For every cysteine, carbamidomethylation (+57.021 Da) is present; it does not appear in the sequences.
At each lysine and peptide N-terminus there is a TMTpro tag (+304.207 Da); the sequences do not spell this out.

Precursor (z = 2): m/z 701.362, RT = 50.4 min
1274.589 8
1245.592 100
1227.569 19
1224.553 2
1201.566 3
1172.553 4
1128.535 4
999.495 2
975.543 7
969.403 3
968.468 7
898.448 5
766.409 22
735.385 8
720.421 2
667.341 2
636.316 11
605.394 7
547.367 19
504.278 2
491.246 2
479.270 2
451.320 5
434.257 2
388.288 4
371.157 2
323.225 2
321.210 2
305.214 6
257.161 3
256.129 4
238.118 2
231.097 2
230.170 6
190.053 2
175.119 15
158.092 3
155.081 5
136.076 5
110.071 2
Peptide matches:
* ESDVYTEVR | firm
Modified residues: only the fixed ones; Share of listed intensity explained: 31%; Bonds covered: 7 of 8; Protein: Cytoskeleton-associated protein 4 (Ckap4, Q8BMK4); Peptide ends: one end was not made by the enzyme; Residues the ladder does not order: S2-D3
Ion assignments:
ion	m/z
immonium Y	136.076
y1-17	158.092
y1	175.119
y2-17	257.161
whole tag	305.214
b1	434.257
y4	504.278
b3	636.316
y5	667.341
b4	735.385
y6	766.409
b5	898.448
y8	968.468
b6	999.495
b7	1128.535

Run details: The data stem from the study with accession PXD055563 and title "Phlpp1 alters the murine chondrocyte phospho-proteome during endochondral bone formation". The biological material was derived from Mus musculus. Conditions of this sample: material: chondrocytes; extract: total protein (unenriched); fraction: 07. The protein sample was treated with trypsin for digestion. Instrument | Orbitrap Fusion Lumos.